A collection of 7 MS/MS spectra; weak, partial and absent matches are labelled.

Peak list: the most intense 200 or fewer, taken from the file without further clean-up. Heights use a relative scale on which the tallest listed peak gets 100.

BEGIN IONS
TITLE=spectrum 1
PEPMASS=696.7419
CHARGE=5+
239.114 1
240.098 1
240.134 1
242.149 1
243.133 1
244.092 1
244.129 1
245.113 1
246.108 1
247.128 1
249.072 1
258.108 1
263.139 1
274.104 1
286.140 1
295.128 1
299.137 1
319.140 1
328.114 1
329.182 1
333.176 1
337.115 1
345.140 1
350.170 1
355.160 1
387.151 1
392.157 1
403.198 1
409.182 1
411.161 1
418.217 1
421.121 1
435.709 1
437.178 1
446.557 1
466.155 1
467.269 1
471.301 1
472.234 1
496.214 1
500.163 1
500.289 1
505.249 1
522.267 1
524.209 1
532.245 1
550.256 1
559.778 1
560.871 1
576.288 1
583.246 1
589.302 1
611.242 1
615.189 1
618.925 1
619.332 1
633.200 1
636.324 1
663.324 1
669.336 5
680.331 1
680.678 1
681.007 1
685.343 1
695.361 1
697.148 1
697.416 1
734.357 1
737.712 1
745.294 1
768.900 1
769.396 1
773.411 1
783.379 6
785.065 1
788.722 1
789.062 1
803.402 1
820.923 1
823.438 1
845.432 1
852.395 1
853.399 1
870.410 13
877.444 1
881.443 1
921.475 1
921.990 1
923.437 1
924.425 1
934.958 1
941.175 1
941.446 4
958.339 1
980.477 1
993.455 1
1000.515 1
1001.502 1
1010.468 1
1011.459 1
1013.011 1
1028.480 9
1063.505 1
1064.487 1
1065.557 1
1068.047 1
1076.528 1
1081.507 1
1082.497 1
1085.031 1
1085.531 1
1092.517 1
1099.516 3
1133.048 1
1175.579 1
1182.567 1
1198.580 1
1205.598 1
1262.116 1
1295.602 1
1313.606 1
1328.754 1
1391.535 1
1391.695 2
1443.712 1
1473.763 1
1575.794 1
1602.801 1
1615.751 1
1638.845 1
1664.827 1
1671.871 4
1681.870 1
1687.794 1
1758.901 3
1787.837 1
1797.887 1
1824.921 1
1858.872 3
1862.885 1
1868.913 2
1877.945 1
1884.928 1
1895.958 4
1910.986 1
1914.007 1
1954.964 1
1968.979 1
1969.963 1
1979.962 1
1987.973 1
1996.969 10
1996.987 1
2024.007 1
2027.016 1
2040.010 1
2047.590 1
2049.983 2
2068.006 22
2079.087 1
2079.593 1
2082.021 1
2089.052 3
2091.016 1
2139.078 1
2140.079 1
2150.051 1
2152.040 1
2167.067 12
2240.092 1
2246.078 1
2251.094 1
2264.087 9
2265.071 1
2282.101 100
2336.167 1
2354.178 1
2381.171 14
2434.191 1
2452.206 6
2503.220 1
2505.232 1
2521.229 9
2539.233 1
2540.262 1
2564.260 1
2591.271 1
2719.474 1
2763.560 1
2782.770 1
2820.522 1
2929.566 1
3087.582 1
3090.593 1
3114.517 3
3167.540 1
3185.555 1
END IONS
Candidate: [+42.0106]-ASGEHSPGSGAARRPLHSAQAVDVASASNFRAFE
Confidence: fairly high
Other possibilities: none close
Matched peaks: 240.098 [b_3-H2O], 246.108 [int. SAS], 258.108 [b_3], 274.104 [int. SGE], 286.140 [int. AVD], 295.128 [y_2], 299.137 [int. PGSG], 329.182 [int. VASA], 387.151 [b_4], 411.161 [int. SGEH], 418.217 [int. NFR], 435.709 [y_7^2], 496.214 [a_5], 505.249 [int. SNFR], 522.267 [y_4], 524.209 [b_5], 550.256 [y_10^2], 583.246 [a_6], 611.242 [b_6], 669.336 [y_5], 783.379 [y_6], 852.395 [y_7-H2O], 870.410 [y_7], 923.437 [y_8-H2O], 924.425 [y_8-NH3], 934.958 [b_19^2], 941.446 [y_8], 1010.468 [y_9-H2O], 1011.459 [y_9-NH3], 1028.480 [y_9], 1081.507 [y_10-H2O], 1082.497 [y_10-NH3], 1099.516 [y_10], 1133.048 [b_23-NH3^2], 1182.567 [b_24-NH3^2], 1198.580 [y_11], 1295.602 [y_12-H2O], 1313.606 [y_12], 1602.801 [y_31-H2O^2], 1797.887 [b_18], 1868.913 [b_19], 1968.979 [a_20], 1996.969 [b_20], 2040.010 [a_21], 2049.983 [b_21-H2O], 2068.006 [b_21], 2139.078 [a_22], 2140.079 [a_22 M+1], 2150.051 [b_22-NH3], 2167.067 [b_22], 2264.087 [b_23-H2O], 2282.101 [b_23], 2381.171 [b_24], 2434.191 [b_25-H2O], 2452.206 [b_25], 2521.229 [b_26-H2O], 2539.233 [b_26], 3114.517 [b_31], 3167.540 [b_32-H2O], 3185.555 [b_32]

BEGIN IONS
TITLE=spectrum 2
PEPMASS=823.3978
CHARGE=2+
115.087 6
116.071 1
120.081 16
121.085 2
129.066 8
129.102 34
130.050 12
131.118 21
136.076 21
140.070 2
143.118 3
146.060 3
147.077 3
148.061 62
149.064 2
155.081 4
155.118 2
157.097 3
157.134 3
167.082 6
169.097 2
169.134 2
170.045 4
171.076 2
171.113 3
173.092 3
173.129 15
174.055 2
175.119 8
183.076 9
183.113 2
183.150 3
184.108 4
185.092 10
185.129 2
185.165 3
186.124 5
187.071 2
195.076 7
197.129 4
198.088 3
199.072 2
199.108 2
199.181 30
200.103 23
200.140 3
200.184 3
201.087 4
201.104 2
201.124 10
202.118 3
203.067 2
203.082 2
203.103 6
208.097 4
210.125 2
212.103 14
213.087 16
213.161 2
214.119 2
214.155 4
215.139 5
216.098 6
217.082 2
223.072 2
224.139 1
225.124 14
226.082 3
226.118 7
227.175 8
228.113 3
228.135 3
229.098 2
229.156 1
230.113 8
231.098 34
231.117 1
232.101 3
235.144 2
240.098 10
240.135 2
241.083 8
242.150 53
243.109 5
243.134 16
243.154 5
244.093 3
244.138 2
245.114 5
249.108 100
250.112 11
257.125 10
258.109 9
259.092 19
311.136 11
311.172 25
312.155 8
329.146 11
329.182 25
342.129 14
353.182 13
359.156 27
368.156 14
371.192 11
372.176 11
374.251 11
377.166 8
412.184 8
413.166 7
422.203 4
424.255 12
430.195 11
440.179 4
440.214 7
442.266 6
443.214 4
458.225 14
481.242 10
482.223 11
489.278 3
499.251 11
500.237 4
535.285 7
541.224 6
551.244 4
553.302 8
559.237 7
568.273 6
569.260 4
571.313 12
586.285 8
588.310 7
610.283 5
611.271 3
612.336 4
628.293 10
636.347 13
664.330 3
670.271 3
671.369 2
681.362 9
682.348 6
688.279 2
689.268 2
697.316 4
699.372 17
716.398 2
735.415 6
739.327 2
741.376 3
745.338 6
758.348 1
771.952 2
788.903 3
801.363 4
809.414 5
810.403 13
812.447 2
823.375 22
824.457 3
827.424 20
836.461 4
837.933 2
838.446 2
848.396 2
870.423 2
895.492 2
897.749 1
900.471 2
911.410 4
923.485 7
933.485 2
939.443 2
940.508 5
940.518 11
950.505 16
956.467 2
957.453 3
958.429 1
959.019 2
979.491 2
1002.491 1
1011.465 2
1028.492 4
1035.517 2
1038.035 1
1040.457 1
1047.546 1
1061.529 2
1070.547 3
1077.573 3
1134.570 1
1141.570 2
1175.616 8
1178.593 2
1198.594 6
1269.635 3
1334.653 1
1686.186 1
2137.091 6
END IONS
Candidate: LQSLEQQLEEAQTE
Confidence: high
Other possibilities: none close
Matched peaks: 130.050 [y_1-H2O], 148.061 [y_1], 149.064 [y_1 M+1], 173.092 [int. EA-CO], 173.129 [int. SL-CO], 183.076 [int. EA-H2O], 183.113 [int. SL-H2O], 198.088 [int. QS-H2O], 200.103 [int. AQ], 201.087 [int. EA], 201.124 [int. SL], 202.118 [int. QT-CO], 212.103 [int. QT-H2O], 214.155 [a_2], 215.139 [int. LE-CO], 216.098 [int. QS], 224.139 [b_2-H2O], 225.124 [b_2-NH3], 230.113 [int. QT], 231.098 [y_2-H2O], 231.117 [int. QT M+1], 232.101 [y_2-H2O M+1], 240.098 [int. EQ-H2O], 241.083 [int. EE-H2O], 242.150 [b_2], 243.134 [int. LE], 243.154 [b_2 M+1], 244.138 [int. LE M+1], 249.108 [y_2], 250.112 [y_2 M+1], 257.125 [int. QQ], 258.109 [int. EQ], 259.092 [int. EE], 311.136 [int. EAQ-H2O], 311.172 [b_3-H2O], 312.155 [b_3-NH3], 329.146 [int. EAQ], 329.182 [b_3], 353.182 [int. LEQ-H2O], 359.156 [y_3-H2O], 371.192 [int. LEQ], 372.176 [int. LEE], 377.166 [y_3], 424.255 [b_4-H2O], 430.195 [y_4-H2O], 442.266 [b_4], 443.214 [int. LEEA], 458.225 [int. QSLE], 499.251 [int. LEQQ], 500.237 [int. QLEE], 553.302 [b_5-H2O], 559.237 [y_5-H2O], 571.313 [b_5], 671.369 [a_6], 681.362 [b_6-H2O], 688.279 [y_6-H2O], 689.268 [y_6-NH3], 699.372 [b_6], 801.363 [y_7-H2O], 809.414 [b_7-H2O], 810.403 [b_7-NH3], 827.424 [b_7], 923.485 [b_8-NH3], 940.508 [b_8], 1198.594 [b_10], 1269.635 [b_11]

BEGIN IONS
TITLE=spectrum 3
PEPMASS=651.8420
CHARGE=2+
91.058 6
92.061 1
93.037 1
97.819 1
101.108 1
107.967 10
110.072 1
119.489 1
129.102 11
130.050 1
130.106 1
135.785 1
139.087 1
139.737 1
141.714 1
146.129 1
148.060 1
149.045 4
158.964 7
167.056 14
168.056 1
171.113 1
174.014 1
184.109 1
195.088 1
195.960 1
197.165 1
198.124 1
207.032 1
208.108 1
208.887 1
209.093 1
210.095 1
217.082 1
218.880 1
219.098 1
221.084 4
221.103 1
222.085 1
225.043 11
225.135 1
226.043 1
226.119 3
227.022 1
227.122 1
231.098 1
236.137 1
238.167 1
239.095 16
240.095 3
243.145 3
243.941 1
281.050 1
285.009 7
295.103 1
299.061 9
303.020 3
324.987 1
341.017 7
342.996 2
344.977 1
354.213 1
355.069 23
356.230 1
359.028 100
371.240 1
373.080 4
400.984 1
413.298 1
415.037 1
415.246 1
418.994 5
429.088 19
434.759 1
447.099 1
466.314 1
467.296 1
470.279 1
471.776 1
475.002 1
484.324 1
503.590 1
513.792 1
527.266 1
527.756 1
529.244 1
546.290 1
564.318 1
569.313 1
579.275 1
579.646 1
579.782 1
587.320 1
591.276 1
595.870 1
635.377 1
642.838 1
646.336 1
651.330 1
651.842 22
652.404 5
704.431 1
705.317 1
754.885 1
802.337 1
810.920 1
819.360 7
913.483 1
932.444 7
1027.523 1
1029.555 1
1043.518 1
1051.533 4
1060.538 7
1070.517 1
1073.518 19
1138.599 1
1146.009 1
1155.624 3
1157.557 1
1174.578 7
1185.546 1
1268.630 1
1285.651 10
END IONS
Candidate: KNKINNRASEE
Confidence: fairly high
Other possibilities: none close
Matched peaks: 101.108 [a_1], 130.050 [y_1-H2O], 148.060 [y_1], 225.135 [b_2-H2O], 226.119 [b_2-NH3], 227.122 [b_2-NH3 M+1], 243.145 [b_2], 354.213 [b_3-NH3], 371.240 [b_3], 434.759 [b_7^2], 466.314 [b_4-H2O], 467.296 [b_4-NH3], 470.279 [b_8^2], 484.324 [b_4], 513.792 [b_9^2], 569.313 [b_10-H2O^2], 591.276 [y_5], 642.838 [parent-H2O^2], 651.842 [parent^2], 705.317 [y_6], 802.337 [y_7-NH3], 819.360 [y_7], 932.444 [y_8], 1043.518 [y_9-NH3], 1060.538 [y_9], 1138.599 [b_10-NH3], 1155.624 [b_10], 1157.557 [y_10-NH3], 1174.578 [y_10]

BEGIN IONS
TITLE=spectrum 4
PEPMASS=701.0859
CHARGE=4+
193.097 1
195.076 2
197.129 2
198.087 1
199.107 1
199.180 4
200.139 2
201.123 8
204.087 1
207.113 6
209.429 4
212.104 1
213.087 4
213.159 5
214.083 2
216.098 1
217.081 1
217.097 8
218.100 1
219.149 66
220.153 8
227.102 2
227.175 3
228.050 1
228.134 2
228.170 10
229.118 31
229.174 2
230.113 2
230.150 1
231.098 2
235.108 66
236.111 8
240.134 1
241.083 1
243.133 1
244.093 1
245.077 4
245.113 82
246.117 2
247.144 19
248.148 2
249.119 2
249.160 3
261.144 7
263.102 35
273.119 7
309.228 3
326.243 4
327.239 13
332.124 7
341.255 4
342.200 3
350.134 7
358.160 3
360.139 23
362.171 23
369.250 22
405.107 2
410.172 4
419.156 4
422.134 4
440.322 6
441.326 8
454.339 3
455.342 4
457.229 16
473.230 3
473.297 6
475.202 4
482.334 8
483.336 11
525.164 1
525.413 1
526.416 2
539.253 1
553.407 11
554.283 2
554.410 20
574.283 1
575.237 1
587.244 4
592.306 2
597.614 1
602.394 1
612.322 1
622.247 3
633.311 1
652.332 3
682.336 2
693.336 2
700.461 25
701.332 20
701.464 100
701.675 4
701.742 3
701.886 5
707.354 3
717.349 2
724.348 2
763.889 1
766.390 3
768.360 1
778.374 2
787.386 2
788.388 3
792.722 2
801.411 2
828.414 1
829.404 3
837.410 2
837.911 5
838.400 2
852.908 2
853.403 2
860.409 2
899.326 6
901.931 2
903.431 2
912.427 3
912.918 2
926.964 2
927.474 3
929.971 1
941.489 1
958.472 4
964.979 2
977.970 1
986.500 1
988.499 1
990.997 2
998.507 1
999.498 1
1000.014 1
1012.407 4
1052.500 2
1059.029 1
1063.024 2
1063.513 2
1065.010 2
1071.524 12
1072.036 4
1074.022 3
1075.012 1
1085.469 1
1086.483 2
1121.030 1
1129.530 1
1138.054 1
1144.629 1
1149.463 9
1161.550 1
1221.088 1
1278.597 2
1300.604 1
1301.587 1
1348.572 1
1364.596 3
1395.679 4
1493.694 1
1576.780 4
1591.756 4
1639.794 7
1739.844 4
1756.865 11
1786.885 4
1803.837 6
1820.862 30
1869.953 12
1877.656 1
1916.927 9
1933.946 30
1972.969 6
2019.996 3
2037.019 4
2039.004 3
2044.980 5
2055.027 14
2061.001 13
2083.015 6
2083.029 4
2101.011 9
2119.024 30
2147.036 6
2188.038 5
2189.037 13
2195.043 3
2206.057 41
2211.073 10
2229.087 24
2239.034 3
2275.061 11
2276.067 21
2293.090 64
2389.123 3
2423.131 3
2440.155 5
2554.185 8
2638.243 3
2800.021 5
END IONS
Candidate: VFDFSSGQITQVKSKHLKDSM[+15.9949]C[+57.0215]NE
Confidence: high
Other possibilities: none close
Matched peaks: 219.149 [a_2], 220.153 [a_2 M+1], 244.093 [y_2-H2O], 245.077 [y_2-NH3], 247.144 [b_2], 248.148 [b_2 M+1], 273.119 [int. SGQ], 332.124 [int. DFS-H2O], 350.134 [int. DFS], 362.171 [b_3], 405.107 [y_3-NH3], 410.172 [int. FDF], 422.134 [y_3], 575.237 [y_9^2], 828.414 [y_14-CH4SO^2], 860.409 [y_14^2], 899.326 [y_7], 901.931 [y_15-H2O^2], 958.472 [y_16-H2O^2], 1012.407 [y_8], 1085.469 [y_9-CH4SO], 1149.463 [y_9], 1364.596 [y_11], 1591.756 [y_13], 1756.865 [y_15-CH4SO], 1803.837 [y_15-NH3], 1820.862 [y_15], 1869.953 [y_16-CH4SO], 1916.927 [y_16-NH3], 1933.946 [y_16], 2044.980 [y_17-NH3], 2055.027 [y_18-CH4SO], 2101.011 [y_18-H2O], 2119.024 [y_18], 2188.038 [y_19-H2O], 2189.037 [y_19-NH3], 2206.057 [y_19], 2229.087 [y_20-CH4SO], 2275.061 [y_20-H2O], 2276.067 [y_20-NH3], 2293.090 [y_20], 2423.131 [y_21-NH3], 2440.155 [y_21], 2638.243 [y_23-CH4SO]

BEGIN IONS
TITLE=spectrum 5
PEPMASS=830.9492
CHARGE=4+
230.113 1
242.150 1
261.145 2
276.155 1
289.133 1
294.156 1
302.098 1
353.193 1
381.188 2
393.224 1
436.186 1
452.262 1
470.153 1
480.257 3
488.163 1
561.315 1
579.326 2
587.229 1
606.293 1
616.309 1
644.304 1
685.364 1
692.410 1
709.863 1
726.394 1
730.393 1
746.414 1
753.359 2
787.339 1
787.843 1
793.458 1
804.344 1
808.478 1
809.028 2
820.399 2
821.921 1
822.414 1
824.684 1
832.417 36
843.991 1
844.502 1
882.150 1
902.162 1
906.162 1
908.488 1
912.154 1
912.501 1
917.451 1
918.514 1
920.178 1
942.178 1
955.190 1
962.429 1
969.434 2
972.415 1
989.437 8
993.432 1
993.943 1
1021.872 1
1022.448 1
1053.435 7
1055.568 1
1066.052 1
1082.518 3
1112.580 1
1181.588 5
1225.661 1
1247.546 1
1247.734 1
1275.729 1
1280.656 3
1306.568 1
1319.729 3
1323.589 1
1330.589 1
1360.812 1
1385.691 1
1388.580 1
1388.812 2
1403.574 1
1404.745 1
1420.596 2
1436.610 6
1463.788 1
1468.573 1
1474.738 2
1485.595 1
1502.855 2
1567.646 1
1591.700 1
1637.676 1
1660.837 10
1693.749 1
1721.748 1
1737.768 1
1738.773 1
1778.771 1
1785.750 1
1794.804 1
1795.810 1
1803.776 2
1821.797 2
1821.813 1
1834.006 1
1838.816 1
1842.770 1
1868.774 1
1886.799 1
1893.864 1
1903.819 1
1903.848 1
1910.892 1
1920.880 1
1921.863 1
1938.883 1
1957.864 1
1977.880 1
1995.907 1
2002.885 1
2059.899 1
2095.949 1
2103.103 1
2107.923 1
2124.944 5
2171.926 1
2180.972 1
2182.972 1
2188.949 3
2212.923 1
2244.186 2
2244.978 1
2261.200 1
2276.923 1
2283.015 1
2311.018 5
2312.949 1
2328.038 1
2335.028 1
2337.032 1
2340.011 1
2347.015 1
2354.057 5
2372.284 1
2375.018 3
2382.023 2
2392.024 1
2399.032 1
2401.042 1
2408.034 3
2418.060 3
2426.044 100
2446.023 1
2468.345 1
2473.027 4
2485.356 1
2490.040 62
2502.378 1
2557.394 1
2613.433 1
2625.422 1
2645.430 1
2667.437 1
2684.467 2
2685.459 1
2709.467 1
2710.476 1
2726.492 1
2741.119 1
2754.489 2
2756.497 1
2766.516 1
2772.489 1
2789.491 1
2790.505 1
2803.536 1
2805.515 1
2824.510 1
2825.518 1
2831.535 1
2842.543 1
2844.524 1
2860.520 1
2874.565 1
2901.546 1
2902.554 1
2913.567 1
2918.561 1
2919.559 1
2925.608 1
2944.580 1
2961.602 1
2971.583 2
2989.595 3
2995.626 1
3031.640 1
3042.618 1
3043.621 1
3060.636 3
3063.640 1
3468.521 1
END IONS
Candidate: AQKAQALRLASHLNLAM[+15.9949]C[+57.0215]HLKLQAFSAAIE
Confidence: fairly high
Other possibilities: none close
Matched peaks: 261.145 [y_2], 808.478 [b_15^2], 843.991 [b_16^2], 908.488 [y_24^3], 1066.052 [b_19^2], 1247.734 [a_12], 1275.729 [b_12], 1360.812 [a_13], 1388.812 [b_13], 1502.855 [b_14], 1834.006 [b_17], 2244.186 [b_20], 2372.284 [b_21], 2468.345 [b_22-NH3], 2485.356 [b_22], 2613.433 [b_23], 2667.437 [b_24-NH3], 2684.467 [b_24], 2685.459 [b_24 M+1], 2803.536 [a_25], 2831.535 [b_25], 2901.546 [b_26-NH3], 2902.554 [b_26-NH3 M+1], 2918.561 [b_26], 2919.559 [b_26 M+1], 2925.608 [b_27-CH4SO], 2961.602 [a_27], 2971.583 [b_27-H2O], 2989.595 [b_27], 3042.618 [b_28-H2O], 3043.621 [b_28-H2O M+1], 3060.636 [b_28]

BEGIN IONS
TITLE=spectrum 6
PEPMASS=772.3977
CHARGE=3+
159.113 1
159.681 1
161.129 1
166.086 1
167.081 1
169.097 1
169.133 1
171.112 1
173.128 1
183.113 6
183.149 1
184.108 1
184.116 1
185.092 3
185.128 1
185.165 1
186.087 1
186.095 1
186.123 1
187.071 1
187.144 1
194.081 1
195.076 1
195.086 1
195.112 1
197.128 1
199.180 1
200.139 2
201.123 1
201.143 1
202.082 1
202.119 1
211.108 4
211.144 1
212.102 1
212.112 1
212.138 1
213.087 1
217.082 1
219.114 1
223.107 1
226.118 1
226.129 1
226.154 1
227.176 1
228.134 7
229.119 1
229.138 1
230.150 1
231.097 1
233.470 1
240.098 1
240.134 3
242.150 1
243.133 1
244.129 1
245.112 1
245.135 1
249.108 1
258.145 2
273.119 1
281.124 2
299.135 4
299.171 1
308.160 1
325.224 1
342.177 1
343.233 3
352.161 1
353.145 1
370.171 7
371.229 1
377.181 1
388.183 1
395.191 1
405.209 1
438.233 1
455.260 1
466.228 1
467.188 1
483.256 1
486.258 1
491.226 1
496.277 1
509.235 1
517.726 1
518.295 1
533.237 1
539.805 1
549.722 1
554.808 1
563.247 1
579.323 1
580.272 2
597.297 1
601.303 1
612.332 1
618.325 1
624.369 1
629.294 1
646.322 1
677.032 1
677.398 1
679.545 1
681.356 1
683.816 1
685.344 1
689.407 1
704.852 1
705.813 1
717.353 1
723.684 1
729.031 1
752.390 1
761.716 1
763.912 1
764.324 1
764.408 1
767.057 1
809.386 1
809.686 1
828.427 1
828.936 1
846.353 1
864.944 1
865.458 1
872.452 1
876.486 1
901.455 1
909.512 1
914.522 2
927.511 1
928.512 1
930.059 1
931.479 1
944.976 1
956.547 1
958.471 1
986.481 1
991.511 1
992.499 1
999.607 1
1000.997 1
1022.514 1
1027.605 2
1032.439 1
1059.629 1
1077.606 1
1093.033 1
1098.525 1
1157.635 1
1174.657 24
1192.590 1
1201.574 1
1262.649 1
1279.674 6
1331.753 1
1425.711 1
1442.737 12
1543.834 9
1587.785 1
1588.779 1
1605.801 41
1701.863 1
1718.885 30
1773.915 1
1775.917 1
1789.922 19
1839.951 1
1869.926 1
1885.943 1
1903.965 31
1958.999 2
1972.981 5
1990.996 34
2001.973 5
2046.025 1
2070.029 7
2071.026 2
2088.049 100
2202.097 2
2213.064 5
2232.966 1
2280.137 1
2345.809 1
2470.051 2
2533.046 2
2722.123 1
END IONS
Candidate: LNPSNAIYYGNRSLAYLRTE
Confidence: high
Other possibilities: none close
Matched peaks: 167.081 [int. PS-H2O], 173.128 [int. SL-CO], 183.113 [int. SL-H2O], 184.108 [int. NP-CO], 184.116 [int. SL-H2O M+1], 185.092 [int. PS], 185.128 [int. AI], 186.087 [int. NA], 200.139 [a_2], 201.123 [int. SL], 201.143 [a_2 M+1], 202.082 [int. SN], 211.108 [b_2-NH3], 212.102 [int. NP], 212.112 [b_2-NH3 M+1], 228.134 [b_2], 229.138 [b_2 M+1], 231.097 [y_2-H2O], 249.108 [y_2], 273.119 [int. SNA], 281.124 [int. NPS-H2O], 299.135 [int. NPS], 299.171 [int. NAI], 308.160 [b_3-NH3], 370.171 [int. PSNA], 388.183 [y_3-NH3], 395.191 [b_4-NH3], 405.209 [y_3], 483.256 [int. PSNAI], 509.235 [b_5-NH3], 518.295 [y_4], 554.808 [y_9^2], 580.272 [b_6-NH3], 597.297 [b_6], 646.322 [int. PSNAIY], 681.356 [y_5], 752.390 [y_6], 1093.033 [y_19-NH3^2], 1262.649 [y_11-NH3], 1279.674 [y_11], 1425.711 [y_12-NH3], 1442.737 [y_12], 1587.785 [y_13-H2O], 1588.779 [y_13-NH3], 1605.801 [y_13], 1701.863 [y_14-NH3], 1718.885 [y_14], 1789.922 [y_15], 1885.943 [y_16-H2O], 1903.965 [y_16], 1972.981 [y_17-H2O], 1990.996 [y_17], 2070.029 [y_18-H2O], 2071.026 [y_18-H2O M+1], 2088.049 [y_18], 2202.097 [y_19]

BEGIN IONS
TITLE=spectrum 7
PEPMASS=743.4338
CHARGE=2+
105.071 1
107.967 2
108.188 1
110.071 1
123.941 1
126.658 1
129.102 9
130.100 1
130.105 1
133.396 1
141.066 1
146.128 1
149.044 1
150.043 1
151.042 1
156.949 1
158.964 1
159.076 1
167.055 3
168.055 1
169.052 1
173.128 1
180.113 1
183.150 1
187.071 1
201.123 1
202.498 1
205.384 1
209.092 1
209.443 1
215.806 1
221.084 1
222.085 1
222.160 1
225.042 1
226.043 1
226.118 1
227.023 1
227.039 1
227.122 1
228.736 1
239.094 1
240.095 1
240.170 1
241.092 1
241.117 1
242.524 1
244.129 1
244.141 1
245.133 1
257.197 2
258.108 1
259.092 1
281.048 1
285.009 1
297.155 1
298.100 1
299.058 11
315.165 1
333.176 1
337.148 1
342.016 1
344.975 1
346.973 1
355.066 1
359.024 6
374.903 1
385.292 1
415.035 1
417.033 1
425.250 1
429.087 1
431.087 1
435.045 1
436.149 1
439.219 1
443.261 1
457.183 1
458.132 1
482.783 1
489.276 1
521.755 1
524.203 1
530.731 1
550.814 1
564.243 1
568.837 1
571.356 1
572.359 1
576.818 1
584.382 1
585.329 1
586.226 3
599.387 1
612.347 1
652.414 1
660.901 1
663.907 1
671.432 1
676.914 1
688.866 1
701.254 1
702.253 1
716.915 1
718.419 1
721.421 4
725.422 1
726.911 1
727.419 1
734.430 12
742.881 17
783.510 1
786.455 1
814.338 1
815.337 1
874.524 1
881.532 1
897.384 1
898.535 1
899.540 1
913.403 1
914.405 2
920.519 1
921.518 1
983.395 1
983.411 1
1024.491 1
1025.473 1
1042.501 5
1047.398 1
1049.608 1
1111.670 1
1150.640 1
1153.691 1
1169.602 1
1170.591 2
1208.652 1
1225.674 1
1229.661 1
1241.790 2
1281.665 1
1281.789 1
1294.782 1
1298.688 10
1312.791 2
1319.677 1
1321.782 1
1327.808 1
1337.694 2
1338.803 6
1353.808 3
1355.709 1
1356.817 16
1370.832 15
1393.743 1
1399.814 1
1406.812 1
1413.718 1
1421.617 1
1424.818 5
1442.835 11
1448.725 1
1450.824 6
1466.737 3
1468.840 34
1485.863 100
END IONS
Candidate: DGGIIRRTKRKGE
Confidence: low
Other possibilities: none close
Matched peaks: 187.071 [y_2-H2O], 315.165 [y_3-H2O], 333.176 [y_3], 489.276 [y_4], 568.837 [b_10-NH3^2], 572.359 [y_9^2], 612.347 [b_6], 660.901 [b_12-H2O^2], 676.914 [y_12-H2O^2], 718.419 [y_6], 734.430 [parent-H2O^2], 874.524 [y_7], 1153.691 [b_10], 1281.789 [b_11], 1321.782 [b_12-NH3], 1338.803 [b_12], 1353.808 [y_12-NH3], 1370.832 [y_12], 1485.863 [parent]

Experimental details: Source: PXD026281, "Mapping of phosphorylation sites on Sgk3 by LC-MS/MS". The sample was taken from Homo sapiens. The study maps phosphorylation sites on recombinant human Sgk3 kinase purified from two expression hosts, insect Sf9 cells and human HEK 293T cells, to check stimulation loop, turn motif and hydrophobic motif phosphorylation. Each purified protein was digested with GluC and analysed by LC-MS/MS. Enzymatic digestion was performed using Glu-C. Spectra were acquired on Q Exactive. Fragments with a clear isotope pattern were recalculated as singly charged ions.